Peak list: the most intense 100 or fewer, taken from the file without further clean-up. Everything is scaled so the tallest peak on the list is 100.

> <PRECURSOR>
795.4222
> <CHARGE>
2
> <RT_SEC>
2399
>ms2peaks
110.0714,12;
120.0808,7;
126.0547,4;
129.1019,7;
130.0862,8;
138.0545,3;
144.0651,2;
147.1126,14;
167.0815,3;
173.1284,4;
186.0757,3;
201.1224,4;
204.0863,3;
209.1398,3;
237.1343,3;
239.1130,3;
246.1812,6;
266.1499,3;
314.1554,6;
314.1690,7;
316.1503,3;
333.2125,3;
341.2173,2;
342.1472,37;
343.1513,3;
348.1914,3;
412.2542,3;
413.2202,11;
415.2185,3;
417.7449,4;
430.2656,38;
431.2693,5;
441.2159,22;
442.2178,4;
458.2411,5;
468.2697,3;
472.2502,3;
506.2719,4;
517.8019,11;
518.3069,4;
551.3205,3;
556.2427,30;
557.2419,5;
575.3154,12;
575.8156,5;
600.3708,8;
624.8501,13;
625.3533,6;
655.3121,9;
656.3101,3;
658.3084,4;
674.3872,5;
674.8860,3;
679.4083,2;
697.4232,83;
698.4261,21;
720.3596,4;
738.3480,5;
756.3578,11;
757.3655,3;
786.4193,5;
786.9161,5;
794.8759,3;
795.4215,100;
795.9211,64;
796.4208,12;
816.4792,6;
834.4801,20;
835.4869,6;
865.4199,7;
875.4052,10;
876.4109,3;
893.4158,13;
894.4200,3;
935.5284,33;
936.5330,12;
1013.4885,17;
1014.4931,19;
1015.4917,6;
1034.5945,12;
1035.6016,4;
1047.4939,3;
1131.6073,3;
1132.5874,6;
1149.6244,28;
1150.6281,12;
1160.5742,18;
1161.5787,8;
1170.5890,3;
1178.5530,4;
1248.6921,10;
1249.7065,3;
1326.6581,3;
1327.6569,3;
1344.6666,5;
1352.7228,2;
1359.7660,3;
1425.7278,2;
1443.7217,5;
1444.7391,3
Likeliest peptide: (pyro)-QMVVDVTHPGLPSVK
Assignment confidence: firm
Modified residues: cyclisation to pyroglutamate on the N-terminus | Monoisotopic mass: 1588.8283 Da | Matched intensity: 88% | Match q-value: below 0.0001 | From protein: 40S ribosomal protein S24 (NEZAVI_LOCUS15581, A0A9P0HTF2) | Protein positions: 23-37 | Measured neutral mass: 1588.830 Da | Order taken from the database: Q1-M2
Peak identities: 147.1126 -> y1 +K; 246.1812 -> y2 +V; 333.2125 -> y3 +S; 430.2656 -> y4 +P; 600.3708 -> y6 +GL; 697.4232 -> y7 +P; 834.4801 -> y8 +H; 417.7449 -> y8 2+; 935.5284 -> y9 +T; 468.2697 -> y9 2+; 1034.5945 -> y10 +V; 517.8019 -> y10 2+; 1149.6244 -> y11 +D; 575.3154 -> y11 2+; 1248.6921 -> y12 +V; 624.8501 -> y12 2+; 674.3872 -> y13 2+ +V; 342.1472 -> b3 +(pyro)-QMV; 441.2159 -> b4 +V; 556.2427 -> b5 +D; 655.3121 -> b6 +V; 756.3578 -> b7 +T; 893.4158 -> b8 +H; 1047.4939 -> b10 +PG; 1160.5742 -> b11 +L; 1344.6666 -> b13 +PS; 1443.7217 -> b14 +V; 129.1019 -> y1-H2O; 130.0862 -> y1-NH3; 412.2542 -> y4-H2O; 679.4083 -> y7-H2O; 816.4792 -> y8-H2O; 1131.6073 -> y11-H2O; 1132.5874 -> y11-NH3; 738.3480 -> b7-H2O; 875.4052 -> b8-H2O; 1326.6581 -> b13-H2O; 1425.7278 -> b14-H2O; 314.1554 -> a3; 413.2202 -> a4; 865.4199 -> a8; 786.4193 -> precursor-H2O 2+; 795.4215 -> precursor 2+; 173.1284 -> internal-VT-CO; 201.1224 -> internal-VT; 239.1130 -> internal-TH; 314.1690 -> internal-VVD; 316.1503 -> internal-DVT; 415.2185 -> internal-VDVT; 551.3205 -> internal-PGLPSV; 110.0714 -> immonium H; 343.1513 -> b3 M+1; 431.2693 -> y4 M+1; 442.2178 -> b4 M+1; 518.3069 -> y10 2+ M+1; 557.2419 -> b5 M+1; 575.8156 -> y11 2+ M+1; 625.3533 -> y12 2+ M+1; 656.3101 -> b6 M+1; 674.8860 -> y13 2+ M+1; 698.4261 -> y7 M+1; 757.3655 -> b7 M+1; 786.9161 -> precursor-H2O 2+ M+1; 795.9211 -> precursor 2+ M+1; 796.4208 -> precursor 2+ M+2; 835.4869 -> y8 M+1; 876.4109 -> b8-H2O M+1; 894.4200 -> b8 M+1; 936.5330 -> y9 M+1; 1035.6016 -> y10 M+1; 1150.6281 -> y11 M+1; 1161.5787 -> b11 M+1; 1327.6569 -> b13-H2O M+1

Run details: Sample source (organism): Nezara viridula. Conditions of this sample: material: salivary glands; sex and stage: mature female; extract: soluble protein extract, trypsin digest. The sample was digested using trypsin. Instrument: Q Exactive Plus.